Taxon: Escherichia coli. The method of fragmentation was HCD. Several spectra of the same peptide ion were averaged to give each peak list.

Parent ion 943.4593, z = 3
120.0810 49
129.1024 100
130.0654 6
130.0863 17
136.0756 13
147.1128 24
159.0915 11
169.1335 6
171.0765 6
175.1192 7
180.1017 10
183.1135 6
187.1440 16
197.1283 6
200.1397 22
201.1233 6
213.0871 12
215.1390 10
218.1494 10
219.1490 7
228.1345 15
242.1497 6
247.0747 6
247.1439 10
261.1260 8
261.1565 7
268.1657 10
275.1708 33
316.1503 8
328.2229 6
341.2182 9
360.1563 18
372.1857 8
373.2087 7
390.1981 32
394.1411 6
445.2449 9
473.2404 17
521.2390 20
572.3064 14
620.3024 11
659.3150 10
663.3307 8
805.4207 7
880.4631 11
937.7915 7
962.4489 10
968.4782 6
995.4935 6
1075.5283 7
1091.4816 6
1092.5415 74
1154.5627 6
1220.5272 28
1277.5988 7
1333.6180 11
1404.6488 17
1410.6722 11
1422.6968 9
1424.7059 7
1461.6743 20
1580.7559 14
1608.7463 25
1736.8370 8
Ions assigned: 147.1128 is y1; 218.1494 is y2; 275.1708 is y3; 390.1981 is y4; 521.2390 is y5; 261.1260 is y5(2+); 620.3024 is y6; 880.4631 is y8; 995.4935 is y9; 1092.5415 is y10; 1424.7059 is y13; 247.0747 is b2; 394.1411 is b3; 663.3307 is b5; 962.4489 is b8; 1091.4816 is b9; 1220.5272 is b10; 1333.6180 is b11; 1404.6488 is b12; 1461.6743 is b13; 1608.7463 is b14; 1736.8370 is b15; 1154.5627 is b20(2+); 1277.5988 is b22(2+); 129.1024 is y1-18; 130.0863 is y1-17; 200.1397 is y2-18; 201.1233 is y2-17; 1075.5283 is y10-17; 372.1857 is b6-17(2+); 1580.7559 is a14; 937.7915 is p-17(3+); 213.0871 is internal PD; 242.1497 is internal LAG; 261.1565 is internal FI; 360.1563 is internal PDF; 473.2404 is internal PDFI; 572.3064 is internal PDFIV; 120.0810 is immonium F
Putative peptide: N[Deamidated]MFIRPSDEELAGFKPDFIVMN[Deamidated]GAK - 0.99
Modified residues: deamidation on N1 and deamidation on N22; Calculated monoisotopic mass: 2827.3561 Da; Cleavages seen: 19 of 24; Protein's organism: Escherichia coli; Stretches of unproven order: N1-M2, I4-R5, P6-D8, F18-I19